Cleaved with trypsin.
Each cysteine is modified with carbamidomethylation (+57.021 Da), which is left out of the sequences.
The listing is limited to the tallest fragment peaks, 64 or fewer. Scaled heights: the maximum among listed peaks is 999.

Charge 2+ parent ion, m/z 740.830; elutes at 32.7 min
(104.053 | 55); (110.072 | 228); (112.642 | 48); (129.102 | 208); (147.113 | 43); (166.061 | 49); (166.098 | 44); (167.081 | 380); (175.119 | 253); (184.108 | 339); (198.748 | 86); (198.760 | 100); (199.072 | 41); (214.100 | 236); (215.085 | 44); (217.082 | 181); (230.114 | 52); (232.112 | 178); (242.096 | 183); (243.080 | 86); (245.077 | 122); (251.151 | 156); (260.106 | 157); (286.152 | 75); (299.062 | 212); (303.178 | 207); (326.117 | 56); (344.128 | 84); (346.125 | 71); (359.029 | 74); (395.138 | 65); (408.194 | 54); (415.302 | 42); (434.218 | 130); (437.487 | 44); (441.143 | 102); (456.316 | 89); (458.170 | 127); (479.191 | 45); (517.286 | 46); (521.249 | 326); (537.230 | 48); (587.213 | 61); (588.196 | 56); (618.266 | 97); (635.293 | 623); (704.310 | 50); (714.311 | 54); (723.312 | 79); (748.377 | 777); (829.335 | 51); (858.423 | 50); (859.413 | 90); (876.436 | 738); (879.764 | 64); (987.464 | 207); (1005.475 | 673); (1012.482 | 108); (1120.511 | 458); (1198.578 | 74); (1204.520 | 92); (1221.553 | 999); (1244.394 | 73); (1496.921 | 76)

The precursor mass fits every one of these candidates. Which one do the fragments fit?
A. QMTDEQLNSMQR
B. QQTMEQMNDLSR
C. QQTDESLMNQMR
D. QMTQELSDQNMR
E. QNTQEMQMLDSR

A, which is QMTDEQLNSMQR. Matched b and y ion counts: 11 for A, 2 for B, 2 for C, 5 for D and 1 for E.

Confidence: near certain
Peak identities:
mz,ion
104.053,M immonium
175.119,y1
199.072,int TD-H2O
217.082,int TD
232.112,a2
242.096,b2-H2O
243.080,b2-NH3
245.077,int DE
260.106,b2
286.152,y2-NH3
303.178,y2
344.128,b3-NH3
346.125,int TDE
434.218,y3
458.170,b4-H2O
521.249,y4
587.213,b5-H2O
588.196,b5-NH3
618.266,y5-NH3
635.293,y5
748.377,y6
829.335,b7-NH3
858.423,y7-H2O
859.413,y7-NH3
876.436,y7
987.464,y8-H2O
1005.475,y8
1120.511,y9
1204.520,y10-NH3
1221.553,y10